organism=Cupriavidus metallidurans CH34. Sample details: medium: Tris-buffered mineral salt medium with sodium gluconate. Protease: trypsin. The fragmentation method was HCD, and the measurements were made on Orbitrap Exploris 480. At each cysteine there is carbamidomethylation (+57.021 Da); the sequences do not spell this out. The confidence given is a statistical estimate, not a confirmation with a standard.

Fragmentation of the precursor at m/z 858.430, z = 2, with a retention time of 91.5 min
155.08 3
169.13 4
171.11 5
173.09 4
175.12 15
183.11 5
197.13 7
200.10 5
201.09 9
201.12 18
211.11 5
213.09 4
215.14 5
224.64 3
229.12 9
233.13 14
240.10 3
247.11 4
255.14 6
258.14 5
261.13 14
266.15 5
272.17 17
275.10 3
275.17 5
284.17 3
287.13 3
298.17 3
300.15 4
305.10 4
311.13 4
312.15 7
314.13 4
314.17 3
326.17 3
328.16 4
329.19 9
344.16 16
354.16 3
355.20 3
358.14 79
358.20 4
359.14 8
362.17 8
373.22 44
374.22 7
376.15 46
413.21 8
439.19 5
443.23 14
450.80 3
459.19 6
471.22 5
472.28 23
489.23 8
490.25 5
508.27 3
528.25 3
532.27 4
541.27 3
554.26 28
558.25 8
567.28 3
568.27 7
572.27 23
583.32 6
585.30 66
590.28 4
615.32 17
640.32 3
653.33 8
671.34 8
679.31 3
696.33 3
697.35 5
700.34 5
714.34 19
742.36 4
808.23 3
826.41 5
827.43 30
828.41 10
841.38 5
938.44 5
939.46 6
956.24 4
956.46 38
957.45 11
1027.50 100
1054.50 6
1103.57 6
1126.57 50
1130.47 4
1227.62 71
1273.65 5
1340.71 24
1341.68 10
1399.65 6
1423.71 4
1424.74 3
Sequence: EVM[Oxidation]ITVAELEPDTPR [99%]
Calculated monoisotopic mass: 1714.8448 Da
Share of listed intensity explained: 67%
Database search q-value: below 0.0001
Fragment annotation: 171.11 = internal-VA, 173.09 = internal-AE-CO, 175.12 = y1, 197.13 = internal-IT-H2O, 201.09 = internal-AE, 201.12 = a2, 211.11 = b2-H2O, 213.09 = internal-PD, 215.14 = internal-IT, 229.12 = b2, 233.13 = internal-M[Oxidation]I-CO, 255.14 = y2-NH3, 261.13 = internal-M[Oxidation]I, 272.17 = y2, 300.15 = internal-VAE, 314.17 = internal-AEL, 344.16 = internal-M[Oxidation]IT-H2O, 358.14 = b3-H2O, 362.17 = internal-M[Oxidation]IT, 373.22 = y3, 376.15 = b3, 489.23 = b4, 567.28 = y5-H2O, 572.27 = b5-H2O, 585.30 = y5, 671.34 = b6-H2O, 696.33 = y6-H2O, 714.34 = y6, 827.43 = y7, 956.46 = y8, 1027.50 = y9, 1126.57 = y10, 1227.62 = y11, 1340.71 = y12